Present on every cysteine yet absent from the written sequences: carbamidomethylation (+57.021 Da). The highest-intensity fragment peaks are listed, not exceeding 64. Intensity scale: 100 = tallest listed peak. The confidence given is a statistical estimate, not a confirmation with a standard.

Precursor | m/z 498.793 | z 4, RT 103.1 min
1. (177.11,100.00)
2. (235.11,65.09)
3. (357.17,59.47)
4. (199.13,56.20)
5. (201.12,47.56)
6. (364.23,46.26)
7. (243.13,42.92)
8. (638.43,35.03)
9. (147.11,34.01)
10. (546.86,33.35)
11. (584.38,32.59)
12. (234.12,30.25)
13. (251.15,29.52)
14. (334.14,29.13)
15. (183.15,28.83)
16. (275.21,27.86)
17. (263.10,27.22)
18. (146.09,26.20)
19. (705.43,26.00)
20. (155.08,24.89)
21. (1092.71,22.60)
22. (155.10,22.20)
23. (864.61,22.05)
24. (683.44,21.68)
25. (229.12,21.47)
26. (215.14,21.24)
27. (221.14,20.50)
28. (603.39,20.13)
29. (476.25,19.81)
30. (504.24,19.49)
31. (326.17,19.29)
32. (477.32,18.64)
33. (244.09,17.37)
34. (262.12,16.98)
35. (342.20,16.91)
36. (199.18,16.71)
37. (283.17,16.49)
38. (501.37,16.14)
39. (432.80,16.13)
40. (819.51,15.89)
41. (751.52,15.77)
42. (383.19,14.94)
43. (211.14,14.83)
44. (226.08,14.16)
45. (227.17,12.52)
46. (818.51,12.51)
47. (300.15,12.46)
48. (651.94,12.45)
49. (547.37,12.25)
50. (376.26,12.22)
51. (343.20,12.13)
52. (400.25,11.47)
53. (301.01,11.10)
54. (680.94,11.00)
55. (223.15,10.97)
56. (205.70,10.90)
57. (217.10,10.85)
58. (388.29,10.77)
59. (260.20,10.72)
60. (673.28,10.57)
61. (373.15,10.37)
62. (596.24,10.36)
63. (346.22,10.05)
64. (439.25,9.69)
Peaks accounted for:
m/z 147.11: y1
m/z 275.21: y2
m/z 388.29: y3
m/z 501.37: y4
m/z 638.43: y5
m/z 751.52: y6
m/z 376.26: y6++
m/z 864.61: y7
m/z 432.80: y7++
m/z 1092.71: y9
m/z 546.86: y9++
m/z 603.39: y10++
m/z 651.94: y11++
m/z 818.51: y14++
m/z 243.13: b2
m/z 357.17: b3
m/z 504.24: b4
m/z 673.28: b6-NH3
m/z 215.14: a2
m/z 476.25: a4
m/z 326.17: PLD internal
m/z 334.14: FEG internal
m/z 342.20: LDL internal
m/z 364.23: LLH internal
m/z 383.19: GPLD internal
m/z 439.25: PLDL internal
m/z 477.32: LLLH internal
Top hit: IENFEGPLDLLLHLIKK (prob. 99%)
Modifications: none | Formula: C94H154N22O25 | Monoisotopic mass: 1991.1455 Da | Bond coverage: 13 of 16 | Protein match: Segregation and condensation protein A (scpA, A0A0K2GAZ7) | Protein positions: 19-35 | Precursor neutral mass: 1991.143 Da | Order not fixed by the main ion series: I1-E2, E5-G6, D9-L10

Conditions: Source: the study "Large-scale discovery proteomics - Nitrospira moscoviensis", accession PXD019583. organism=Nitrospira moscoviensis. Experimental condition: run type: fraction series; strain: M-1; genome: NZ_CP011801.1; material: cells; medium: NOB mineral salts medium with nitrite; setting: membrane bioreactor, steady state; extract: soluble protein fraction, high pH reversed-phase fractionated; fraction: high pH fraction 8. The protease here was trypsin. The mass spectrometer was Q Exactive.